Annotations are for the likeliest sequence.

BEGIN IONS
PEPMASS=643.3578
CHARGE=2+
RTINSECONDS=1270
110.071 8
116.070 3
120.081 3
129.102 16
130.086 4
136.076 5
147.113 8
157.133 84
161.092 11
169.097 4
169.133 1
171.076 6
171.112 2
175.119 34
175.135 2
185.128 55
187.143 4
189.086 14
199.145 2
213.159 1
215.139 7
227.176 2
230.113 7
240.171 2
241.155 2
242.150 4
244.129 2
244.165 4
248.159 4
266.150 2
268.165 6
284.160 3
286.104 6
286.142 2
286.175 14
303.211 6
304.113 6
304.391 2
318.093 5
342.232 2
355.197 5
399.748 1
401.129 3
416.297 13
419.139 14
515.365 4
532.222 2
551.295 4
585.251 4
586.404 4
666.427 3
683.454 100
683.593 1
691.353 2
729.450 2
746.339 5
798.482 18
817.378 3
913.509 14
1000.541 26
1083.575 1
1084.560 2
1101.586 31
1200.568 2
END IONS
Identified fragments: a2 at 157.133 | TS-CO internal at 161.092 | PA internal at 169.097 | TS-H2O internal at 171.076 | AV internal at 171.112 | y1 at 175.119 | b2 at 185.128 | LT-CO internal at 187.143 | TS internal at 189.086 | VL internal at 213.159 | LT internal at 215.139 | b3-H2O at 268.165 | TSD-H2O internal at 286.104 | b3 at 286.175 | y2 at 303.211 | TSD internal at 304.113 | SDD internal at 318.093 | y6²⁺ at 342.232 | b4-H2O at 355.197 | y7²⁺ at 399.748 | y3 at 416.297 | TSDD internal at 419.139 | y4 at 515.365 | y10²⁺ at 551.295 | b6-H2O at 585.251 | y5 at 586.404 | y6-NH3 at 666.427 | y6 at 683.454 | y7 at 798.482 | y8 at 913.509 | y9 at 1000.541 | y10-H2O at 1083.575 | y10-NH3 at 1084.560 | y10 at 1101.586
Best hit: ALTSDDPAVLKR, probability 99%
Modifications: none | Theoretical neutral mass: 1284.7038 Da | Mass error: -2.1 ppm | Bonds covered: 10 of 11

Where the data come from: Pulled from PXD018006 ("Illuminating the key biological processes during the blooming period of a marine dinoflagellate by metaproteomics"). Sample: Prorocentrum donghaiense. Sample details: material: cells (field phytoplankton); setting: coastal sea, dinoflagellate bloom area; extract: tryptic peptides, high-pH reversed-phase fraction. Proteolysis: trypsin. Fragmentation by HCD; spectra measured on Q Exactive HF.